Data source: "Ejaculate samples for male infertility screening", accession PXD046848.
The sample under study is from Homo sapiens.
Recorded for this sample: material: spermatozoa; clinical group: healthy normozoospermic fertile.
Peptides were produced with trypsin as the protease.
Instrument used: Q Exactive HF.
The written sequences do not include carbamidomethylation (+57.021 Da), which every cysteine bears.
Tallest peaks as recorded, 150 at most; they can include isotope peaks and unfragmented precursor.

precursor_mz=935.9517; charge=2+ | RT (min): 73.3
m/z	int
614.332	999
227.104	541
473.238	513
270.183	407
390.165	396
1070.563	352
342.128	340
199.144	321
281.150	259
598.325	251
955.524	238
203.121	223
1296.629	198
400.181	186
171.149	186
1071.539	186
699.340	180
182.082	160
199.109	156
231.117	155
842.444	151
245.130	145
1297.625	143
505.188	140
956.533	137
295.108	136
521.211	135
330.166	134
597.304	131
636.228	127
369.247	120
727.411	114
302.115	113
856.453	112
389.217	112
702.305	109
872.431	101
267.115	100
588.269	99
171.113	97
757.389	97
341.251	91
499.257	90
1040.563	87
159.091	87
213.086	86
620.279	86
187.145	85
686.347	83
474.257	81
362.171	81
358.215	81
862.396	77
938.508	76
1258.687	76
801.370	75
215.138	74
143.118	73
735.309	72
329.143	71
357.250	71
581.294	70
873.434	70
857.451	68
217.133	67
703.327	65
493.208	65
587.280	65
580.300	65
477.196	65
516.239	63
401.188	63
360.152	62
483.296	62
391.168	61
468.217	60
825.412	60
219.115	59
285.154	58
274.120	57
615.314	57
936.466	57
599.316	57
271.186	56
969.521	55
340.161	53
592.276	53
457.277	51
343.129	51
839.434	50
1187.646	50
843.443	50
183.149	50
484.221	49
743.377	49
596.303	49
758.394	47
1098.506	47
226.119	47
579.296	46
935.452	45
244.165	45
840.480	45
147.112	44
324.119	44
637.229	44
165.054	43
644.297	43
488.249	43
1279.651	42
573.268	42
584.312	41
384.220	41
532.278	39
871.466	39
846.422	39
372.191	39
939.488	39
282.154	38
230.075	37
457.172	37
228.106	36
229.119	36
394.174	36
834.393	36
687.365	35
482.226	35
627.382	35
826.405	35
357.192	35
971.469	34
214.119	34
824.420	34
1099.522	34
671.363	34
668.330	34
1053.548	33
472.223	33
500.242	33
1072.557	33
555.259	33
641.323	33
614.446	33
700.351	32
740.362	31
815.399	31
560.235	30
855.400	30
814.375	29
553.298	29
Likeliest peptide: VVAVNDPFIDPEYMVY
Estimated confidence: 99%
Modifications: none
Elemental formula: C88H127N17O26S
Calculated mass: 1869.8859 Da
Error: +1.6 ppm
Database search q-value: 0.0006
From protein: Glyceraldehyde-3-phosphate dehydrogenase, testis-specific (GAPDHS, O14556)
Residues: 101-116
Protein's organism: Homo sapiens
Precursor neutral mass: 1869.889 Da
Termini: one end was not made by the enzyme
Residues the ladder does not order: P7-F8, P11-E12, Y13-M14
Matched peaks: 473.238 (internal-DPFI), 270.183 (b3), 390.165 (internal-PEY), 1070.563 (b10), 342.128 (internal-DPE), 199.144 (b2), 281.150 (y2), 598.325 (b6), 955.524 (b9), 1296.629 (b12), 400.181 (internal-AVND), 171.149 (a2), 699.340 (internal-PFIDPE), 182.082 (y1), 842.444 (b8), 1297.625 (b12 13C), 956.533 (b9 13C), 521.211 (internal-PEYM), 369.247 (b4), 620.279 (internal-PEYMV), 358.215 (internal-PFI), 938.508 (b9-NH3), 581.294 (b6-NH3), 580.300 (b6-H2O), 401.188 (internal-AVND 13C), 483.296 (b5), 391.168 (internal-PEY 13C), 825.412 (b8-NH3), 285.154 (internal-AVN), 271.186 (b3 13C), 343.129 (internal-DPE 13C), 843.443 (b8 13C), 324.119 (internal-DPE-H2O), 282.154 (y2 13C), 824.420 (b8-H2O), 1053.548 (b10-NH3)